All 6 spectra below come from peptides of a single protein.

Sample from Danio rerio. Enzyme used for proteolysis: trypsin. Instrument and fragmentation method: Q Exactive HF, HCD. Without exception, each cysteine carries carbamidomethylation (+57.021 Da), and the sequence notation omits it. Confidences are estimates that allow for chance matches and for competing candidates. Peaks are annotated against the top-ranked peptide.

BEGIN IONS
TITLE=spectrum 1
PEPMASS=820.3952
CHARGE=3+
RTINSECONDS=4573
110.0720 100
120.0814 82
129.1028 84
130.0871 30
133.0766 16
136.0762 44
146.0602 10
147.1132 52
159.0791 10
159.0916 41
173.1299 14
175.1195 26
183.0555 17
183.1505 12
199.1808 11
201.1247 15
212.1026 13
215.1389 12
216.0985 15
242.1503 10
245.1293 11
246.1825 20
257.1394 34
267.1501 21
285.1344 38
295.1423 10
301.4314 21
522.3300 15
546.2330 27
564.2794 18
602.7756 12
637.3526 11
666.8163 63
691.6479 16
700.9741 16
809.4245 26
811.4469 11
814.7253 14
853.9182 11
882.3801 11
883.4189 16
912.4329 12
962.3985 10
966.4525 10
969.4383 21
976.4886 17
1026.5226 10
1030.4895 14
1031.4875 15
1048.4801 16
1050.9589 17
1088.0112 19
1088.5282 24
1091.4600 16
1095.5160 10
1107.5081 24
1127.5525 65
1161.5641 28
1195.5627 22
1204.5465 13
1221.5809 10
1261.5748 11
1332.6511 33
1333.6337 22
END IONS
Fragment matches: y1 147.1132; y2 246.1825; y4 522.3300; y5 637.3526; y7 883.4189; y8 1030.4895; y9 1127.5525; y9^2 564.2794; y17^2 1088.0112; y18^2 1161.5641; b2 285.1344; b7 962.3985; b8 1091.4600; b8^2 546.2330; b9 1204.5465; b9^2 602.7756; b10 1332.6511; b10^2 666.8163; b15^2 969.4383; b16^2 1050.9589; b17^2 1107.5081; y1-18 129.1028; y1-17 130.0871; a2 257.1394; prec-17^3 814.7253; int(PF) 245.1293; immonium H 110.0720; immonium F 120.0814; immonium Y 136.0762; y8 13C 1031.4875
First choice: HFNEYRDELKPFMDDYLVK
Confidence: 99%
Other contenders: none

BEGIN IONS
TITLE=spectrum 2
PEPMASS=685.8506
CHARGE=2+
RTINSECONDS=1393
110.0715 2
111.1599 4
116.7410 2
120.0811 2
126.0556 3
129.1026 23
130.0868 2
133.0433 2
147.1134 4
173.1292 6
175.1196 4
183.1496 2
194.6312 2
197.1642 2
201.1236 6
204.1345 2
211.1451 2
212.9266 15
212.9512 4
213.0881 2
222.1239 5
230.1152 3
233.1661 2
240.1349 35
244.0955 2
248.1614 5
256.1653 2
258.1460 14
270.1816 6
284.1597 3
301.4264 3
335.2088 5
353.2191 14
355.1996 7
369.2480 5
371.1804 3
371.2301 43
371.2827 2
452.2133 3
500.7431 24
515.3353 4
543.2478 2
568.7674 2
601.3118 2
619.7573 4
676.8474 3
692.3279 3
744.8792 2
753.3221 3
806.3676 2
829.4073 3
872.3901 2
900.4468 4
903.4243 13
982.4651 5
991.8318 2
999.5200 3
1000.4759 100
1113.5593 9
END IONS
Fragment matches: y1 147.1134; y2 248.1614; y5 692.3279; y6 806.3676; y7 903.4243; y7^2 452.2133; y8 1000.4759; y8^2 500.7431; y9 1113.5593; b2 258.1460; b3 371.2301; y1-18 129.1026; y1-17 130.0868; y8-18 982.4651; b2-18 240.1349; b3-18 353.2191; prec-18^2 676.8474; int(IP-28) 183.1496; int(IP) 211.1451; int(PPNWEE) 753.3221
First choice: EKIPPNWEETK
Confidence: 99%
Other contenders: none

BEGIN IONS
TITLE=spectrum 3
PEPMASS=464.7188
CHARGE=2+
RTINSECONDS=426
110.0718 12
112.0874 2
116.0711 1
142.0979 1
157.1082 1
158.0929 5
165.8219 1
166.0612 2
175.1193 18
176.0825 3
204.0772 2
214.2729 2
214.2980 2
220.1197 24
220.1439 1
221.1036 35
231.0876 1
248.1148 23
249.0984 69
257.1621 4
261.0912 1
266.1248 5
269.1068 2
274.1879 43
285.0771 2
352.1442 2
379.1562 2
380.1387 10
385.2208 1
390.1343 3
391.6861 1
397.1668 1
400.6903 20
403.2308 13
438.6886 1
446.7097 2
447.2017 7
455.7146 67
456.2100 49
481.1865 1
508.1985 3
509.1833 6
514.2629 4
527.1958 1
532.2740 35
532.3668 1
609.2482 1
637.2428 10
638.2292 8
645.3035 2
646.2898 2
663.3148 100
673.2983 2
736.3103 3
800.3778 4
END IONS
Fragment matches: y1 175.1193; y2 274.1879; y3 403.2308; y4 532.2740; y5 663.3148; y6 800.3778; y6^2 400.6903; b2 266.1248; b3 397.1668; y1-18 157.1082; y1-17 158.0929; y2-17 257.1621; y3-18 385.2208; y4-18 514.2629; y5-18 645.3035; y5-17 646.2898; y6-18^2 391.6861; b2-18 248.1148; b2-17 249.0984; b3-18 379.1562; b3-17 380.1387; b4-18 508.1985; b4-17 509.1833; b5-18 637.2428; b5-17 638.2292; b6-18 736.3103; prec-18^2 455.7146; prec-17^2 456.2100; int(ME) 261.0912; int(HM) 269.1068; int(MEE) 390.1343; int(HMEE) 527.1958; immonium H 110.0718; immonium R-17 112.0874
First choice: QHMEEVR
Confidence: 99%
Other contenders: none

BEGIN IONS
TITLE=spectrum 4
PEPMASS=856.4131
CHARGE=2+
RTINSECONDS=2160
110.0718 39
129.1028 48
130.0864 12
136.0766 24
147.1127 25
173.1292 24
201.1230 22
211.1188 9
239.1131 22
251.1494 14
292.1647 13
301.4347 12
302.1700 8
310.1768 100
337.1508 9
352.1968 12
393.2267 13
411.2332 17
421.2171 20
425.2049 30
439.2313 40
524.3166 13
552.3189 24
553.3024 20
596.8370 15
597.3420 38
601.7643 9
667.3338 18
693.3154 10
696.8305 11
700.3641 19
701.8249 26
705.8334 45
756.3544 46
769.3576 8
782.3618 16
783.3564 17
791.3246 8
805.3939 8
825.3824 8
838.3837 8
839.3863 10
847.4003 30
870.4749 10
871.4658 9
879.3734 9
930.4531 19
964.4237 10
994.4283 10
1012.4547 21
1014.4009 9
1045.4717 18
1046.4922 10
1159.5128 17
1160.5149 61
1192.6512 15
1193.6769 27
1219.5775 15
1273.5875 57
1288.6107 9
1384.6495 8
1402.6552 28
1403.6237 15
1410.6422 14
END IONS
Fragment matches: y1 147.1127; y2 310.1768; y3 425.2049; y4 553.3024; y5 700.3641; y7 930.4531; y8 1045.4717; y9 1160.5149; y10 1273.5875; y11 1410.6422; y11^2 705.8334; y12^2 756.3544; b2 201.1230; b3 302.1700; b4 439.2313; b5 552.3189; b6 667.3338; b7 782.3618; b9 1012.4547; b10 1159.5128; b12 1402.6552; b12^2 701.8249; b13^2 783.3564; y1-18 129.1028; y1-17 130.0864; y2-18 292.1647; y11-18^2 696.8305; b4-18 421.2171; b9-18 994.4283; b12-18 1384.6495; b12-17^2 693.3154; a2 173.1292; a4 411.2332; a5 524.3166; prec-18^2 847.4003; int(TH-28) 211.1188; int(TH) 239.1131; int(HL) 251.1494; int(LTH) 352.1968; immonium H 110.0718; immonium Y 136.0766
First choice: SLTHLDDTEFKDYK
Confidence: 99%
Other contenders: none

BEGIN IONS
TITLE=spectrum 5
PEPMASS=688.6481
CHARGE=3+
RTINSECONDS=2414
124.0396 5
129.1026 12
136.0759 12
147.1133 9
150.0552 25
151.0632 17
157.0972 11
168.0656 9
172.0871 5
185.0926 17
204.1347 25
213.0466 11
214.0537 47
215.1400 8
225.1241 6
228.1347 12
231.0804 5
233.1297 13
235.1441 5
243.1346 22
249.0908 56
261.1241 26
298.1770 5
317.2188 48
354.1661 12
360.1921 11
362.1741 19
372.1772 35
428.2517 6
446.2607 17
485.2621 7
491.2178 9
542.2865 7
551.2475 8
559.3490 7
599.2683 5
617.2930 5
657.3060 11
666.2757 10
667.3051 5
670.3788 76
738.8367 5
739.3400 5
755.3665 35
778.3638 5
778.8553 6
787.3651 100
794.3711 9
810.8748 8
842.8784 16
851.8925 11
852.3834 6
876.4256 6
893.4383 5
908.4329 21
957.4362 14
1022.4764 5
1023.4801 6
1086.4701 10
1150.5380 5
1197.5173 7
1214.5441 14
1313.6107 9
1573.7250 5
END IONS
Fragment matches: y1 147.1133; y4 551.2475; y5 666.2757; y6 794.3711; y7 957.4362; y8 1086.4701; y9 1214.5441; y10 1313.6107; y10^2 657.3060; y11^2 738.8367; y12 1573.7250; y12^2 787.3651; y13^2 851.8925; y14^2 908.4329; b2 249.0908; b3 362.1741; b4 491.2178; y1-18 129.1026; y7-64 893.4383; y8-64 1022.4764; y9-64 1150.5380; y9-17 1197.5173; y9-17^2 599.2683; y12-64^2 755.3665; y12-18^2 778.3638; y12-17^2 778.8553; y13-18^2 842.8784; y14-64^2 876.4256; b2-64 185.0926; b2-18 231.0804; b3-64 298.1770; int(PYV) 360.1921; int(PYVQE) 617.2930; immonium Y 136.0759; y11^2 13C 739.3400
First choice: TM[Oxidation]LEPYVQEYKDQM[Oxidation]EK
Confidence: 99%
Other contenders: none

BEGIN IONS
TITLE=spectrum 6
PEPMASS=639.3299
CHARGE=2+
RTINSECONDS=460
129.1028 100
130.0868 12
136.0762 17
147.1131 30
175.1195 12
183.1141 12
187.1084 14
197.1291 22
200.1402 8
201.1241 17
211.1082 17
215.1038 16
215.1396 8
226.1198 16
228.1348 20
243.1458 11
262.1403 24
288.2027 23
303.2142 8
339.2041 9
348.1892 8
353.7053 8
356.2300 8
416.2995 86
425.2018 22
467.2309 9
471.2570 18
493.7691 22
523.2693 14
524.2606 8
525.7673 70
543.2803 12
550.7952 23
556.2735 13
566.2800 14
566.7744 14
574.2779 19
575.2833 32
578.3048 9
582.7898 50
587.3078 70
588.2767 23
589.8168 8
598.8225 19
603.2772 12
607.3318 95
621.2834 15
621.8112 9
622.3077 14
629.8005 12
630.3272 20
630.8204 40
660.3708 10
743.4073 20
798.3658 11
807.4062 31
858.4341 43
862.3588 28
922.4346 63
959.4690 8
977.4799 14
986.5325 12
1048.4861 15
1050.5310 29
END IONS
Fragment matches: y1 147.1131; y2 303.2142; y3 416.2995; y5 660.3708; y6 807.4062; y7 922.4346; y8 1050.5310; y8^2 525.7673; y9^2 582.7898; b2 228.1348; b3 356.2300; b4 471.2570; b7 862.3588; b9^2 566.2800; y1-18 129.1028; y1-17 130.0868; y6-64 743.4073; y7-64 858.4341; y8-64 986.5325; y8-64^2 493.7691; y9-17^2 574.2779; b2-17 211.1082; b3-17 339.2041; b7-64 798.3658; a2 200.1402; prec-64^2 607.3318; prec-18^2 630.3272; prec-17^2 630.8204
First choice: LNKDM[Oxidation]EDLRK
Confidence: 99%
Other contenders: none

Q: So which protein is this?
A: Apolipoprotein A-Ib (apoa1b, A0A0R4IKF0).

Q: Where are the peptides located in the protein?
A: SLTHLDDTEFKDYK (50-63), LNKDMEDLRK (102-111), HFNEYRDELKPFMDDYLVK (127-145), QHMEEVR (148-154), EKIPPNWEETK (166-176), TMLEPYVQEYKDQMEK (199-214).

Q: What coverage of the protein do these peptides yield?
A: 30% coverage, from 77 of 257 residues.